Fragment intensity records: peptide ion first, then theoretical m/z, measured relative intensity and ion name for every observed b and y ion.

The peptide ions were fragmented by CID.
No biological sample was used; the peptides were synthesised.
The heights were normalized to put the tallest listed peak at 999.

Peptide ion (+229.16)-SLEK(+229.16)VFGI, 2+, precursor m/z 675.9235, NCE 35
317.20	50	b1+
430.29	60	b2+
458.80	250	b4++
508.33	869	b5++
559.33	200	b3+
581.87	999	b6++
610.38	360	b7++
792.52	170	y5+
916.59	20	b4+
921.56	90	y6+
1015.66	20	b5+
1034.64	80	y7+

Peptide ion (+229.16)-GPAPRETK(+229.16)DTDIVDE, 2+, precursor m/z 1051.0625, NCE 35
648.40	30	b8++
697.35	20	y10++
705.91	360	b9++
756.43	10	b10++
806.34	20	y7+
813.95	659	b11++
837.48	20	b6+
870.49	110	b12++
907.97	20	y14++
920.02	140	b13++
977.54	999	b14++

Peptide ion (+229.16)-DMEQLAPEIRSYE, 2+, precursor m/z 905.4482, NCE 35
311.12	10	y2+
345.20	460	b1+
447.22	20	y7++
476.24	130	b2+
539.28	10	y9++
554.26	80	y4+
603.31	10	y10++
605.28	420	b3+
667.34	999	y5+
706.87	240	b10++
733.34	699	b4+
750.39	110	b11++
796.38	70	y6+
831.92	679	b12++
846.42	809	b5+
893.44	380	y7+
917.46	989	b6+
964.47	500	y8+
1014.51	50	b7+
1077.56	250	y9+
1143.56	589	b8+
1205.62	260	y10+
1256.64	110	b9+
1334.66	110	y11+
1465.70	360	y12+

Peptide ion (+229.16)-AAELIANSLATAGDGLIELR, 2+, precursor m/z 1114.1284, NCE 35
372.24	40	b2+
417.25	20	y3+
501.29	210	b3+
530.33	20	y4+
614.37	240	b4+
643.41	20	y5+
658.36	10	y13++
700.44	999	y6+
727.46	260	b5+
798.49	280	b6+
807.45	10	y16++
815.46	100	y7+
863.99	10	y17++
872.48	170	y8+
912.54	150	b7+
943.52	120	y9+
999.57	160	b8+
1044.57	200	y10+
1183.69	190	b10+
1228.69	90	y12+
1284.74	100	b11+
1315.72	110	y13+
1355.77	40	b12+
1412.79	90	b13+
1429.76	130	y14+
1500.80	270	y15+
1527.82	440	b14+
1584.84	10	b15+
1613.89	110	y16+
1697.93	20	b16+
1726.97	50	y17+
1811.01	30	b17+
1856.01	10	y18+
1927.05	10	y19+
1940.05	20	b18+

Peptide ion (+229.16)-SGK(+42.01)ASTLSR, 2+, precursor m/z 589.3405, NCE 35
175.12	180	y1+
262.15	80	y2+
282.16	30	y5++
308.19	150	b4++
317.20	340	b1+
317.68	70	y6++
351.70	50	b5++
374.22	60	b2+
375.24	170	y3+
402.23	80	b6++
431.24	90	y8++
458.77	140	b7++
476.28	250	y4+
502.28	180	b8++
544.33	949	b3+
563.31	619	y5+
615.37	999	b4+
634.35	370	y6+
702.40	480	b5+
803.45	739	b6+
804.46	500	y7+
861.48	529	y8+
916.53	549	b7+
1003.56	769	b8+

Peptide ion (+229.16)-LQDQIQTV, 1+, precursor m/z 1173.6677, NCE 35
343.25	30	b1+
471.31	130	b2+
586.34	999	b3+
714.40	759	b4+
827.48	909	b5+
831.42	20	y7+
955.54	999	b6+
1056.59	589	b7+